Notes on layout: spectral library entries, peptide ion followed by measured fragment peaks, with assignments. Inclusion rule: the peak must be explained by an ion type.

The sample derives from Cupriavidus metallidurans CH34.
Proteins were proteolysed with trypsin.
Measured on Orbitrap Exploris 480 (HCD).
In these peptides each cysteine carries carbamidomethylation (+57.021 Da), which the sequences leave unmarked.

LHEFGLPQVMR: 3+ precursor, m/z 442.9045
143.118 21 int(GL-CO)
158.093 15 y1-NH3
171.113 7 int(GL)
175.119 64 y1
198.124 11 int(PQ-CO)
203.121 8 y3^2
223.155 11 a2
226.118 45 int(PQ)
228.136 8 int(QV)
251.150 57 b2
267.109 22 int(HE)
289.133 15 y2-NH3
306.160 25 y2
307.159 35 y5-NH3^2
315.673 69 y5^2
325.187 10 int(PQV)
380.192 27 b3
405.226 76 y3
515.273 10 y4-H2O
516.261 47 y4-NH3
533.286 90 y4
556.288 25 a5
584.282 43 b5
613.310 8 y5-NH3
630.340 100 y5
697.369 28 b6
Conf.: 99%

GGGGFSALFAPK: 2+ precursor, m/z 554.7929
120.081 66 immonium F
129.102 15 y1-H2O
130.086 5 y1-NH3
141.102 5 int(AP-CO)
147.113 15 y1
169.098 5 int(AP)
172.071 15 b3
201.099 11 a4
226.155 13 y2-H2O
229.093 16 b4
244.165 100 y2
272.160 6 int(SAL)
315.203 21 y3
419.226 6 int(FSAL)
462.272 17 y4
575.353 9 y5
646.393 12 y6
733.428 33 y7
880.483 5 y8
994.539 6 y10
Conf.: 99%

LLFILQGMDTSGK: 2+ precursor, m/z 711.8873
199.180 76 a2
227.175 100 b2
291.166 19 y3
374.244 52 b3
392.214 21 y4
487.330 12 b4
507.236 17 y5
695.303 60 y7
805.353 10 y8-H2O
806.336 41 y8-NH3
823.365 21 y8
936.446 61 y9
1049.529 26 y10
1196.587 24 y11
Conf.: 99%

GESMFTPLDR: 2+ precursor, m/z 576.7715
120.081 37 immonium F
159.076 38 a2
175.119 60 y1
187.071 49 b2
256.092 29 b3-H2O
274.103 39 b3
500.283 65 y4
601.331 58 y5
730.382 10 y6-H2O
748.398 100 y6
879.436 23 y7
966.470 39 y8
Conf.: 99%

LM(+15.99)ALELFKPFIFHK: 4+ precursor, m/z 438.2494
197.129 34 b2-CH4SO
261.127 66 b2
266.161 37 y2-H2O
284.172 64 y2
332.163 95 b3
358.213 25 int(PFI)
394.727 19 y6^2
431.241 49 y3
505.283 12 int(PFIF)
544.322 16 y4
642.337 18 int(PFIFH)
691.398 19 y5
770.445 25 b7-CH4SO
788.447 100 y6
Conf.: 99%